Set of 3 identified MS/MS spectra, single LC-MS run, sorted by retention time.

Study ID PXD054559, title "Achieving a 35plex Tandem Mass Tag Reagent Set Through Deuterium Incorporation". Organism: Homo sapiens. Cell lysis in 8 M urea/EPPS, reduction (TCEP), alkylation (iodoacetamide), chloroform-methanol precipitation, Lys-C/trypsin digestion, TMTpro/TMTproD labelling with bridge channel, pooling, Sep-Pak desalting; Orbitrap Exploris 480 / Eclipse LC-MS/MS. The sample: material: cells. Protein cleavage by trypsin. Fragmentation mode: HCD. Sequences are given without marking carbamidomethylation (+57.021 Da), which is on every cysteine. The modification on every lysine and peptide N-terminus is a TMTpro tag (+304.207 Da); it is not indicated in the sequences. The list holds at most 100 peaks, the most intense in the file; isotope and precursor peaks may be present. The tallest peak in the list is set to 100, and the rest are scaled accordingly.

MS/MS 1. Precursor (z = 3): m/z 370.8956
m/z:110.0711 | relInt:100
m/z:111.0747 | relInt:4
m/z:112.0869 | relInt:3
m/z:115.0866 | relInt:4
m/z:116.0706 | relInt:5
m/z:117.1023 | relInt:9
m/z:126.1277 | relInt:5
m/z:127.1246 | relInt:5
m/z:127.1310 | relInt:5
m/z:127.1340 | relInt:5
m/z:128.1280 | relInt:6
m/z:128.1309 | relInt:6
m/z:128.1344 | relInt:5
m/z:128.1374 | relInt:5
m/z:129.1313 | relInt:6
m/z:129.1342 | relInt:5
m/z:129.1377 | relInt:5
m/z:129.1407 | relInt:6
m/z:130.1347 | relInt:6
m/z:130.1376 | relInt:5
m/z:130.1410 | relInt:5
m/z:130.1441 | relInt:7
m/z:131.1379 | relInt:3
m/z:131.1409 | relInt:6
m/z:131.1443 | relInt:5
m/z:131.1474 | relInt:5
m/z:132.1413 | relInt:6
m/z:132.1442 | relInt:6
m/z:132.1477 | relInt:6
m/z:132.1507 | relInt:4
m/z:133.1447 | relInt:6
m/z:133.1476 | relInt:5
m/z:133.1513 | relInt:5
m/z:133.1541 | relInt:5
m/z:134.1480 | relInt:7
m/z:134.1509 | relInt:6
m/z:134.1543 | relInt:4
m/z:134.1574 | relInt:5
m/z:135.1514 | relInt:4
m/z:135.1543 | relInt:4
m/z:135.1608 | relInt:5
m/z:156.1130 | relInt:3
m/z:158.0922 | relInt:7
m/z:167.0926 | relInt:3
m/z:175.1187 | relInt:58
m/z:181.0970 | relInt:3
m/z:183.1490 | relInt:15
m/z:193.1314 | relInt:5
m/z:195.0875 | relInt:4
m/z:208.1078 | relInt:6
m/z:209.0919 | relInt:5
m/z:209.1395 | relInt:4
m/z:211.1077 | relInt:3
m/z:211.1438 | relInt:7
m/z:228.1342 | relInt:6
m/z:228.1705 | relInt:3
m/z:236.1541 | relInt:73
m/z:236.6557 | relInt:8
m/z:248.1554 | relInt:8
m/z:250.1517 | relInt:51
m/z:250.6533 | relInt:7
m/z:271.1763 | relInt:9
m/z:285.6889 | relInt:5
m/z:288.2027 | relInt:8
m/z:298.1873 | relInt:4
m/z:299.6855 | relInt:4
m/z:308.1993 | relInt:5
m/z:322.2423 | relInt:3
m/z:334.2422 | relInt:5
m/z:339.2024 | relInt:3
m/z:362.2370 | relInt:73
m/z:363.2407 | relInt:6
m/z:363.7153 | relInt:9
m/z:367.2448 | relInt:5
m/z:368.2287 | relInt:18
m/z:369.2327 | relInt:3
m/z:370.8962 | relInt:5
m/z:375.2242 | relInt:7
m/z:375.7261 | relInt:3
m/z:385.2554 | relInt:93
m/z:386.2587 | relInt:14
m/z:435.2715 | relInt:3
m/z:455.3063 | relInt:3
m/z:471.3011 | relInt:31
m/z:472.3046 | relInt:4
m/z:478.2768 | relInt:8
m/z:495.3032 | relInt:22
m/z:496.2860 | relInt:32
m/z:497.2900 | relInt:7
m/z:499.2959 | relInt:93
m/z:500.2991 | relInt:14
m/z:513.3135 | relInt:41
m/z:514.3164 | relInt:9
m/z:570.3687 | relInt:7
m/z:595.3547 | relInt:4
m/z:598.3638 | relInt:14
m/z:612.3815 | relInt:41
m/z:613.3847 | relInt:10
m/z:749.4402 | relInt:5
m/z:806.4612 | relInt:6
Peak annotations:
Imm-H	110.0711
Imm-H isotope	111.0747
Imm-R-NH3	112.0869
reporter ion	126.1277
reporter ion	127.1246
reporter ion	127.1310
reporter ion	127.1340
reporter ion	128.1280
reporter ion	128.1309
reporter ion	128.1344
reporter ion	128.1374
reporter ion	129.1313
reporter ion	129.1342
reporter ion	129.1377
reporter ion	129.1407
reporter ion	130.1347
reporter ion	130.1376
reporter ion	130.1410
reporter ion	130.1441
reporter ion	131.1379
reporter ion	131.1409
reporter ion	131.1443
reporter ion	131.1474
reporter ion	132.1413
reporter ion	132.1442
reporter ion	132.1477
reporter ion	132.1507
reporter ion	133.1447
reporter ion	133.1476
reporter ion	133.1513
reporter ion	133.1541
reporter ion	134.1480
reporter ion	134.1509
reporter ion	134.1543
reporter ion	134.1574
reporter ion	135.1514
reporter ion	135.1543
reporter ion	135.1608
y1-NH3	158.0922
y1	175.1187
PI-CO internal	183.1490
y3^2	193.1314
PI internal	211.1438
VQ internal	228.1342
b2^2	250.1517
b2^2 isotope	250.6533
y2-NH3	271.1763
y2	288.2027
b3^2	299.6855
a1	334.2422
QPI internal	339.2024
b1	362.2370
b1 isotope	363.2407
b4^2	363.7153
y3-H2O	367.2448
y3-NH3	368.2287
y3-NH3 isotope	369.2327
prec^3	370.8962
y6^2	375.2242
y6^2 isotope	375.7261
y3	385.2554
y3 isotope	386.2587
a2	471.3011
a2 isotope	472.3046
y4-H2O	495.3032
y4-NH3	496.2860
y4-NH3 isotope	497.2900
b2	499.2959
b2 isotope	500.2991
y4	513.3135
y4 isotope	514.3164
a3	570.3687
y5-NH3	595.3547
b3	598.3638
y5	612.3815
y5 isotope	613.3847
y6	749.4402
Candidate: GHVQPIR
Match probability: 99%
Error: +1.8 ppm
Share of listed intensity explained: 85%
Measured neutral mass: 1109.665 Da

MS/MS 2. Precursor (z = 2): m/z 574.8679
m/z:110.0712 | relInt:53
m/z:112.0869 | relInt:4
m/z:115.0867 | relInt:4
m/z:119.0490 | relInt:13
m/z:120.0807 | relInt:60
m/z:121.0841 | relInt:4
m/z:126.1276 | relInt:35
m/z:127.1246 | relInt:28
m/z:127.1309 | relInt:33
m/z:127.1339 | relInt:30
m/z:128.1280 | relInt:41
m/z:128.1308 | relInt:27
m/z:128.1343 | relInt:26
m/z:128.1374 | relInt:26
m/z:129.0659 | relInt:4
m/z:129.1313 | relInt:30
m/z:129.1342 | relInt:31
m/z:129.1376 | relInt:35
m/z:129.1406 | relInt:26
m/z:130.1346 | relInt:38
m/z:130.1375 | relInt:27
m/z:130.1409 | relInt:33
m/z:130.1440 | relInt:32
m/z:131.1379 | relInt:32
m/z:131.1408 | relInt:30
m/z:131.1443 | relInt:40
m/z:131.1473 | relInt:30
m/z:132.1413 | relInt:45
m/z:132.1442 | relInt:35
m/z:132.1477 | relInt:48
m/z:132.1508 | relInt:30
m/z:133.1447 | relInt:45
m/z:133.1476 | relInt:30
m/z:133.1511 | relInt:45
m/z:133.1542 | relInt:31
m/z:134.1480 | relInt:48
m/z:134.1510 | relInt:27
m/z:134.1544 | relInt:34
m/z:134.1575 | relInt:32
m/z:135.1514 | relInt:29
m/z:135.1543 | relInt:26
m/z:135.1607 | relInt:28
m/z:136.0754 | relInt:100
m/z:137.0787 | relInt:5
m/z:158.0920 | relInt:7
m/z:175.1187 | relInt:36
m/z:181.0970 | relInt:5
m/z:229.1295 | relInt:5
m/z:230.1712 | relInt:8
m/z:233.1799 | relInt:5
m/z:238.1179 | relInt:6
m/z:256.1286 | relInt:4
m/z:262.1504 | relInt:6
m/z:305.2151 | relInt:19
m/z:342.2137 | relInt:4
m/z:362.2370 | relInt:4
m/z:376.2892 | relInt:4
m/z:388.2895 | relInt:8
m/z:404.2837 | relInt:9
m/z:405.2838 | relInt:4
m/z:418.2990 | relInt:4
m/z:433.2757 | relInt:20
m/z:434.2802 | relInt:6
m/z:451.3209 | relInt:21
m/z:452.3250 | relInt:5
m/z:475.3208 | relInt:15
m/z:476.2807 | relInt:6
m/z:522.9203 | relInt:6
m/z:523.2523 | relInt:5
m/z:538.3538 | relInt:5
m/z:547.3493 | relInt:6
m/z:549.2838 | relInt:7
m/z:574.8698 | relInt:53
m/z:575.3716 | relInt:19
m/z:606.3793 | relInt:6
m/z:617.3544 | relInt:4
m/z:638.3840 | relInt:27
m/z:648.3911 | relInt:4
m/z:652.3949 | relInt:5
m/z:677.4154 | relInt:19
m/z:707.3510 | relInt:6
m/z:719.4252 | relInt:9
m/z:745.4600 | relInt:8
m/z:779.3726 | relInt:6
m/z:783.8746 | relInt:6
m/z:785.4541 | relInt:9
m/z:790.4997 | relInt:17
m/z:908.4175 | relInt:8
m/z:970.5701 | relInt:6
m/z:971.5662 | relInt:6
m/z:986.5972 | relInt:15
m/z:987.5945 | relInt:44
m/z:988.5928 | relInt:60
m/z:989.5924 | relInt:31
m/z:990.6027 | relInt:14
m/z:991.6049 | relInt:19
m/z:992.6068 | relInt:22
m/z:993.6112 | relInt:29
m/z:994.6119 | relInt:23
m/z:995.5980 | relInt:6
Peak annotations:
Imm-R-NH3	112.0869
reporter ion	126.1276
reporter ion	127.1246
reporter ion	127.1309
reporter ion	127.1339
reporter ion	128.1280
reporter ion	128.1308
reporter ion	128.1343
reporter ion	128.1374
reporter ion	129.1313
reporter ion	129.1342
reporter ion	129.1376
reporter ion	129.1406
reporter ion	130.1346
reporter ion	130.1375
reporter ion	130.1409
reporter ion	130.1440
reporter ion	131.1379
reporter ion	131.1408
reporter ion	131.1443
reporter ion	131.1473
reporter ion	132.1413
reporter ion	132.1442
reporter ion	132.1477
reporter ion	132.1508
reporter ion	133.1447
reporter ion	133.1476
reporter ion	133.1511
reporter ion	133.1542
reporter ion	134.1480
reporter ion	134.1510
reporter ion	134.1544
reporter ion	134.1575
reporter ion	135.1514
reporter ion	135.1543
reporter ion	135.1607
y1-NH3	158.0920
y1	175.1187
y2-NH3	229.1295
whole tag	305.2151
y3-NH3	342.2137
a1	376.2892
b1	404.2837
b1 isotope	405.2838
prec^2	574.8698
prec^2 isotope	575.3716
b3	606.3793
b4	677.4154
y7	745.4600
b5	790.4997
Candidate: VTTALLAR
Match probability: 90%
Error: -3.2 ppm
Share of listed intensity explained: 65%
Measured neutral mass: 1147.721 Da

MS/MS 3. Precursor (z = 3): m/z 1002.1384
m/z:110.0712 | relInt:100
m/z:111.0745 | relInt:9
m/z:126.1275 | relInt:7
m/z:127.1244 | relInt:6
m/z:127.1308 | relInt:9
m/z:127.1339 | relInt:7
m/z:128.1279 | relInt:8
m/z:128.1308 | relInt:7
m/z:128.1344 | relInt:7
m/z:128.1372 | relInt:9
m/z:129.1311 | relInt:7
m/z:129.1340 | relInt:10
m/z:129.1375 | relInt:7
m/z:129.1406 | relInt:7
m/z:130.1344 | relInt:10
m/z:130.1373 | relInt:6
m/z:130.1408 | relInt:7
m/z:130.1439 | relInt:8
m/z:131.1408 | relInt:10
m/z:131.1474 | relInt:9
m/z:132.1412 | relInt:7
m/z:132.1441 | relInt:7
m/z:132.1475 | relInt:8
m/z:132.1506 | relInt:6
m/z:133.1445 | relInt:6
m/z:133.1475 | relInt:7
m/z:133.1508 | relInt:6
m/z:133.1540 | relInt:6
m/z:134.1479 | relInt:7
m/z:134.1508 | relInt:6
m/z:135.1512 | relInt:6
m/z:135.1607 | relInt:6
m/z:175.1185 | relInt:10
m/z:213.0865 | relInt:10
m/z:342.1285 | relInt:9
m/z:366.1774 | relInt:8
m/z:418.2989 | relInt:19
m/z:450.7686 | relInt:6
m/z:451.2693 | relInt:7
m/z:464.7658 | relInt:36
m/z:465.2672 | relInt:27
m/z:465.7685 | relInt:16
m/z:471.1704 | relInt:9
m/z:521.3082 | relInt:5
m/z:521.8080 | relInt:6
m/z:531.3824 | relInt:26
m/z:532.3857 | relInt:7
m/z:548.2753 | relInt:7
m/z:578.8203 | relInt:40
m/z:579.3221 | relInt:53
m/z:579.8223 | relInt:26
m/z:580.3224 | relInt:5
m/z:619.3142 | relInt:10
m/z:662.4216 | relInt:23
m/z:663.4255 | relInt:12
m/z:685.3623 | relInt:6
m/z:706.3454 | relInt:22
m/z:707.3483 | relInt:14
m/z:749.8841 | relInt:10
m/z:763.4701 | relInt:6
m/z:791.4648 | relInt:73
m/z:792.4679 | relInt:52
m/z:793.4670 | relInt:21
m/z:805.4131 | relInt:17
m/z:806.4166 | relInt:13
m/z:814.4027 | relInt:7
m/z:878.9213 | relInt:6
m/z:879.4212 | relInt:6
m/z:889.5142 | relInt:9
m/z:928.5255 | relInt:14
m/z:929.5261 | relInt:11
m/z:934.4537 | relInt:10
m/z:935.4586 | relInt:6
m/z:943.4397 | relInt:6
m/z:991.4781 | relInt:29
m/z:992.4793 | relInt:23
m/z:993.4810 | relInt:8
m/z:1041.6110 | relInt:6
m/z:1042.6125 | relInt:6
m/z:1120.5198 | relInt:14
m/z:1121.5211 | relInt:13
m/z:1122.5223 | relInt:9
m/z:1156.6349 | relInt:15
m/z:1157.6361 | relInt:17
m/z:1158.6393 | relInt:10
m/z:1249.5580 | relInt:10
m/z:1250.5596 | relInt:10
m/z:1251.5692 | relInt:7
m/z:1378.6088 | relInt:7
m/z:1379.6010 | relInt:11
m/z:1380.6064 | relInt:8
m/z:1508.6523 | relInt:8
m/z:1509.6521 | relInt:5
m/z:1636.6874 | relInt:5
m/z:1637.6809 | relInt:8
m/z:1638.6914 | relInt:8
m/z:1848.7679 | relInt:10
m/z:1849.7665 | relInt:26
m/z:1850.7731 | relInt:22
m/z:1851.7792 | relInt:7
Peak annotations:
Imm-H	110.0712
Imm-H isotope	111.0745
reporter ion	126.1275
reporter ion	127.1244
reporter ion	127.1308
reporter ion	127.1339
reporter ion	128.1279
reporter ion	128.1308
reporter ion	128.1344
reporter ion	128.1372
reporter ion	129.1311
reporter ion	129.1340
reporter ion	129.1375
reporter ion	129.1406
reporter ion	130.1344
reporter ion	130.1373
reporter ion	130.1408
reporter ion	130.1439
reporter ion	131.1408
reporter ion	131.1474
reporter ion	132.1412
reporter ion	132.1441
reporter ion	132.1475
reporter ion	132.1506
reporter ion	133.1445
reporter ion	133.1475
reporter ion	133.1508
reporter ion	133.1540
reporter ion	134.1479
reporter ion	134.1508
reporter ion	135.1512
reporter ion	135.1607
y1	175.1185
DP internal	213.0865
PDE internal	342.1285
HLD internal	366.1774
b1	418.2989
b5^2	464.7658
b5^2 isotope	465.2672
b5^2 2nd isotope	465.7685
PDEE internal	471.1704
b6^2	521.3082
b6^2 isotope	521.8080
b2	531.3824
b2 isotope	532.3857
y5	548.2753
b7^2	578.8203
b7^2 isotope	579.3221
b7^2 2nd isotope	579.8223
b7^2 3rd isotope	580.3224
y6	619.3142
b3	662.4216
b3 isotope	663.4255
y7	706.3454
y7 isotope	707.3483
a4	763.4701
b4	791.4648
b4 isotope	792.4679
b4 2nd isotope	793.4670
y8	805.4131
y8 isotope	806.4166
b5	928.5255
b5 isotope	929.5261
y9	934.4537
y9 isotope	935.4586
y10	991.4781
y10 isotope	992.4793
y10 2nd isotope	993.4810
b6	1041.6110
b6 isotope	1042.6125
y11	1120.5198
y11 isotope	1121.5211
y11 2nd isotope	1122.5223
b7	1156.6349
b7 isotope	1157.6361
b7 2nd isotope	1158.6393
y12	1249.5580
y12 isotope	1250.5596
y12 2nd isotope	1251.5692
y13	1378.6088
y13 isotope	1379.6010
y13 2nd isotope	1380.6064
y15	1636.6874
y15 isotope	1637.6809
y15 2nd isotope	1638.6914
y17	1848.7679
Candidate: LLMEHLDPDEEEEEGEVSASTNAR
Match probability: 99%
Error: -0.2 ppm
Share of listed intensity explained: 90%
Measured neutral mass: 3003.393 Da